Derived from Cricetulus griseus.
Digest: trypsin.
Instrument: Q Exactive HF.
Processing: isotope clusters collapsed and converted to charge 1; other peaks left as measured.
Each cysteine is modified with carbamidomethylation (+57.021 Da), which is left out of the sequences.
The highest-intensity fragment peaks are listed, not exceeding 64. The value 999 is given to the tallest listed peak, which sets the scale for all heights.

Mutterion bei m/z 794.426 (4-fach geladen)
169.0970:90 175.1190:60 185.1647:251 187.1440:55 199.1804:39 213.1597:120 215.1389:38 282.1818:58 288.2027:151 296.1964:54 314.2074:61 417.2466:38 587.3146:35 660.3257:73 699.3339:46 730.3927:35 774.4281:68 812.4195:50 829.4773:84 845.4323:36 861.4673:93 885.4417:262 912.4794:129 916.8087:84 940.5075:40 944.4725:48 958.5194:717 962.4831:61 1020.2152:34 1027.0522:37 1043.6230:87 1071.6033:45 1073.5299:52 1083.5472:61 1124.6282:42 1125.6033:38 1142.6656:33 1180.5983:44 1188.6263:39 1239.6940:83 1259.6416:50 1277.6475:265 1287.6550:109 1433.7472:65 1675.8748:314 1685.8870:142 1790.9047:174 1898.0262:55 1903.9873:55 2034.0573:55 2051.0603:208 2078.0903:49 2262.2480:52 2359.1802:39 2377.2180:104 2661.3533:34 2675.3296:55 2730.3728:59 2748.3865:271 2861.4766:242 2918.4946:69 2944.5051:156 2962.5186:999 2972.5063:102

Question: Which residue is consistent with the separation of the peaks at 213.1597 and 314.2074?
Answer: Spacing 101.0477 -> threonine (T), residue mass 101.0477.

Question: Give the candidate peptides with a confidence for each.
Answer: VLTLSERPLDFLDLERPPPTPQNEEIR, 0.99

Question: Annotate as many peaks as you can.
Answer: 175.1190 -> y1; 185.1647 -> a2; 187.1440 -> LT-28 internal; 213.1597 -> b2; 215.1389 -> LT internal; 288.2027 -> y2; 296.1964 -> b3-18; 314.2074 -> b3; 417.2466 -> y3; 660.3257 -> y5; 885.4417 -> y7; 916.8087 -> y23(3+); 940.5075 -> b16-18(2+); 1083.5472 -> y9; 1124.6282 -> b10; 1180.5983 -> y10; 1188.6263 -> y20(2+); 1259.6416 -> y11-18; 1277.6475 -> y11; 1433.7472 -> y12; 1675.8748 -> y14; 1790.9047 -> y15; 1898.0262 -> b16; 1903.9873 -> y16; 2051.0603 -> y17; 2359.1802 -> y20-17; 2661.3533 -> y22; 2730.3728 -> y23-18; 2748.3865 -> y23; 2861.4766 -> y24; 2944.5051 -> y25-18; 2962.5186 -> y25

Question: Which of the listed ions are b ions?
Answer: b2, b3, b10 and b16.

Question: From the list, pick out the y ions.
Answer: y1, y2, y3, y5, y7, y9, y10, y11, y12, y14, y15, y16, y17, y20, y22, y23, y24 and y25.